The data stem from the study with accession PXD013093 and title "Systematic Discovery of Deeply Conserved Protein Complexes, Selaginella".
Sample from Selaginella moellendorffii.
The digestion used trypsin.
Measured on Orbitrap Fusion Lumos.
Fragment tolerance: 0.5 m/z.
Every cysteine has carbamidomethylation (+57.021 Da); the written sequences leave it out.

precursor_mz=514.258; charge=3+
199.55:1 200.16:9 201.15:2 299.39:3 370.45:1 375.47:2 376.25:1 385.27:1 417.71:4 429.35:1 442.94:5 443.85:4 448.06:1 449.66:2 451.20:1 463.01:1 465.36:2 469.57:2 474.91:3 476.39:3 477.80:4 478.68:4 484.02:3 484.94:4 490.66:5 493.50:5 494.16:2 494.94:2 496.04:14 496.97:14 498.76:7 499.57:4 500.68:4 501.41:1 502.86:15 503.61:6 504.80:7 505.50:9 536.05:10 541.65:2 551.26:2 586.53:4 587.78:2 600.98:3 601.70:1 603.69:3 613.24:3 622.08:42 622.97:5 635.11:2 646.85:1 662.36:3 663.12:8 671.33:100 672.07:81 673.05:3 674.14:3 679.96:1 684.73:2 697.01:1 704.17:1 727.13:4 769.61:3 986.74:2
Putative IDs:
* AQVATATEPSHEATK: 99%
Mods: none; Chemical formula: C64H105N19O25; Calculated monoisotopic mass: 1539.7529 Da; Bonds covered: 4 of 14; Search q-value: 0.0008; From protein: 3-oxoacyl-[acyl-carrier-protein] reductase (SELMODRAFT_271709, D8SMD0); Position in protein: 52-66; Organism: Selaginella moellendorffii; Measured neutral mass: 1539.752 Da
Fragment annotation:
y10++: 536.05
y11++: 586.53
y12++: 622.08
y13++: 671.33
b2: 200.16